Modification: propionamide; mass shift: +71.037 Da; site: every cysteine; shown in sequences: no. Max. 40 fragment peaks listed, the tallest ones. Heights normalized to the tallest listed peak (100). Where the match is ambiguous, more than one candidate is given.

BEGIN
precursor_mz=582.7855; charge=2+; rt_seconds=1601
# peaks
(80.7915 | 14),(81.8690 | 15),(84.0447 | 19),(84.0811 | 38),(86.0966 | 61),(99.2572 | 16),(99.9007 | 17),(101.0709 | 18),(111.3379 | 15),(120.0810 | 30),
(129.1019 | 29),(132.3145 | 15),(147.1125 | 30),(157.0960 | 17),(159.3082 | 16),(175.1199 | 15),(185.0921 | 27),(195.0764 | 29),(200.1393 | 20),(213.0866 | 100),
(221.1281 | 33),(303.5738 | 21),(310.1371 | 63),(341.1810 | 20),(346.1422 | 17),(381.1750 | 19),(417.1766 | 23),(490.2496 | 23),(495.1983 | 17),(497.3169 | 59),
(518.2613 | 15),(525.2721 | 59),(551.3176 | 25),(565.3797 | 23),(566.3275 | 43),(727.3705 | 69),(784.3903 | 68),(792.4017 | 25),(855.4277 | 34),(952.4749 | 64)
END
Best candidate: [Formyl]-SPPAGPTRPGAE (confidence 85%)
PTMs: formylation on the N-terminus | Formula: C49H77N15O18 | Precursor error: -0.6 ppm | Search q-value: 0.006 | From protein: N-acylglucosamine 2-epimerase (RENBP, Q2KIS1) | Protein's organism: Bos taurus | Observed mass: 1163.556 Da
Labelled peaks:
- b_2, 213.09
- y_7, 727.37
- y_8, 784.39
- y_10, 952.47
- b_3, 310.14
- y_11++, 525.27
- y_9, 855.43
- b_2-H2O, 195.08
- a_2, 185.09
- b_8, 792.40
- b_4, 381.18
- immonium E-H2O, 84.04

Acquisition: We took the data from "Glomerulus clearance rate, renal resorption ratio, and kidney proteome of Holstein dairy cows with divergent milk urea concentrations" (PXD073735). The specimen is from Bos taurus. The digesting enzyme was trypsin. Acquisition instrument: Q Exactive HF.